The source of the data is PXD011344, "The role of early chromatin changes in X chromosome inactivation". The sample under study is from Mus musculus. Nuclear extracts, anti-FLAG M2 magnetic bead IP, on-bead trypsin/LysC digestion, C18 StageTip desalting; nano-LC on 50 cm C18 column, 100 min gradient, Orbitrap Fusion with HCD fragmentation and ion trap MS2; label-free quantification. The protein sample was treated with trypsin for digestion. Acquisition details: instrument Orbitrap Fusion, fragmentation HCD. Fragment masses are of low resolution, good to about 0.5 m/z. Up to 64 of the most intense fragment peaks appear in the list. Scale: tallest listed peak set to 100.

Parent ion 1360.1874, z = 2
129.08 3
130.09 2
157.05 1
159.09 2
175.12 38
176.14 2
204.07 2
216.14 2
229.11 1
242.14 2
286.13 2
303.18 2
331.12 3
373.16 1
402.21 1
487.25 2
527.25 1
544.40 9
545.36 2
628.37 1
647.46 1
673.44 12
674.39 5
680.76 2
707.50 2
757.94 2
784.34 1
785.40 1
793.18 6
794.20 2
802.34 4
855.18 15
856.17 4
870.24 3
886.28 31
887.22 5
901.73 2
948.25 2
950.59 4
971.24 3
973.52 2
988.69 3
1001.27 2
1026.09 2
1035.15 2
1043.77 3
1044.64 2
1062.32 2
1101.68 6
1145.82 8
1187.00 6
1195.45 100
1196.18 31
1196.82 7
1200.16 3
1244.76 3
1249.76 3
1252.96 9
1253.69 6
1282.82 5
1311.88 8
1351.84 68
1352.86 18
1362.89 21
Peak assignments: 159.09 is imm(W), 175.12 is y1, 216.14 is b2, 286.13 is y2-NH3, 331.12 is b3, 487.25 is b5, 544.40 is y4, 545.36 is y4 isotope, 673.44 is y5, 674.39 is y5 isotope, 793.18 is y13++, 802.34 is b7-H2O, 886.28 is y15++, 988.69 is y8, 1043.77 is y17++, 1101.68 is y9, 1145.82 is y19++, 1195.45 is y20++, 1252.96 is y21++
Proposed peptide: SQDVGFWEGEVVRELSVEEQIKR
Certainty: 99%
Modified residues: none
Monoisotopic mass: 2718.3613 Da
Precursor error: -0.4 ppm
Protein: LIM domain and actin-binding protein 1 (Lima1, Q9ERG0)
Organism: Mus musculus
Observed mass: 2718.360 Da